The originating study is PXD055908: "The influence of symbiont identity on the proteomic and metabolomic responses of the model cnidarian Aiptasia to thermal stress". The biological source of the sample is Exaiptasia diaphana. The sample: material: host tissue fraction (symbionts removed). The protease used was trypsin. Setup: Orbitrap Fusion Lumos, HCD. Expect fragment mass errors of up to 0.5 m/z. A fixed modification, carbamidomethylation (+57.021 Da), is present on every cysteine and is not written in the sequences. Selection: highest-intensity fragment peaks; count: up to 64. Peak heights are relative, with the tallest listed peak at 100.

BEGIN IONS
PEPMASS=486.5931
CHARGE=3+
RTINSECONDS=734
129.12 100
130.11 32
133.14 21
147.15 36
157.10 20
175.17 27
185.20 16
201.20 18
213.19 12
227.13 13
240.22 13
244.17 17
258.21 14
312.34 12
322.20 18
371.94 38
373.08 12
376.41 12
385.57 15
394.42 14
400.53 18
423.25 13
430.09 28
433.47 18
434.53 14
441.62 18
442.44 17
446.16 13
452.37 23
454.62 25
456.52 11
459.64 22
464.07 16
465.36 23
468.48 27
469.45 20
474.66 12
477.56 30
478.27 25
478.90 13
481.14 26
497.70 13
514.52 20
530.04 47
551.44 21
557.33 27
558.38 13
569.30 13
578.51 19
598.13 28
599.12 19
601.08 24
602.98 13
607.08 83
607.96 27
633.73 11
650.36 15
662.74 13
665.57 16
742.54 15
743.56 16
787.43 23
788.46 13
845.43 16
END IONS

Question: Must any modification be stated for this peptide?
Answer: Yes; oxidation on M6.

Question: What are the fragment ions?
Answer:
y1-18	129.12
b11^2+	607.08
y9^2+	530.04
b10^3+	371.94
y1	147.15
y5 or b10^2+	557.33
y11^2+	601.08
y12^2+	665.57
b2	258.21

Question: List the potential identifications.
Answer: KEAAPM[+15.9949]EKPDVVK
Chance of being right: 95%
Alternatives: none in contention

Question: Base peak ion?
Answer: At m/z 129.12: y1-18, corresponding to the last residue (K), charge 1+ after loss of water.

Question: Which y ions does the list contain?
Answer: y1, y9, y11 and y12.